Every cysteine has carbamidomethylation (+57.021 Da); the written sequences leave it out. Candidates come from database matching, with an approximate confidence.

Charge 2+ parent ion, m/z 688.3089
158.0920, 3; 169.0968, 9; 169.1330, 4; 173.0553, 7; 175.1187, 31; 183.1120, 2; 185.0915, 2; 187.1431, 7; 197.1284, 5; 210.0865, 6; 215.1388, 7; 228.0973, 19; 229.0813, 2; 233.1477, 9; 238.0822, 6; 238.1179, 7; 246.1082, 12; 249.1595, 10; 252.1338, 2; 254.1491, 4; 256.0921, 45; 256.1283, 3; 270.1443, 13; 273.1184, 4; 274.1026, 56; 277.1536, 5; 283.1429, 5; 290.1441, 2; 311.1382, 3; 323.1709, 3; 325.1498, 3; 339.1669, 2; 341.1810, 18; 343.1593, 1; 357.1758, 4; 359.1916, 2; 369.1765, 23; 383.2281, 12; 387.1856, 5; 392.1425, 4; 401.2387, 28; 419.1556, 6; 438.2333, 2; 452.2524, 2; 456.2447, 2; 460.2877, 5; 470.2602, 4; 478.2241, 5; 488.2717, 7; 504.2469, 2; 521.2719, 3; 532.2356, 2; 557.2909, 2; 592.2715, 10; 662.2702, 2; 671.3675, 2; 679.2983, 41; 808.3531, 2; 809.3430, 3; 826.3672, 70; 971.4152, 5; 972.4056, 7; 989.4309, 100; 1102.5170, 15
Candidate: DGTIYFSNSTDR 90%; DGTLYFSNSTDR 5%
Chemical formula: C58H86N16O23 | Matched intensity: 71% | Cleavages seen: 9 of 11 | Measured neutral mass: 1374.603 Da | Residues whose order the peaks leave open: D1-G2, S9-T10
What each peak is (best match):
mz,ion
989.43,y8
826.37,y7
274.10,b3
256.09,b3-18
679.30,y6
175.12,y1
369.18,b4-18
1102.52,y9
246.11,a3
592.27,y5
249.16,IY-28 internal
173.06,b2
215.14,TI internal
187.14,TI-28 internal
972.41,y8-17
277.15,IY internal
478.22,y4
283.14,YF-28 internal
197.13,TI-18 internal
387.19,b4
971.42,y8-18
273.12,y2-17
158.09,y1-17
809.34,y7-17
311.14,YF internal
808.35,y7-18
359.19,a4
662.27,y6-17
290.14,y2
532.24,b5-18

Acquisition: The study covers Alteromonas macleodii and Ruegeria pomeroyi DSS-3. Experimental condition: strain: DSS-3; material: cells; medium: acetate. Digestion protease: trypsin. The mass spectrometer was Orbitrap Fusion.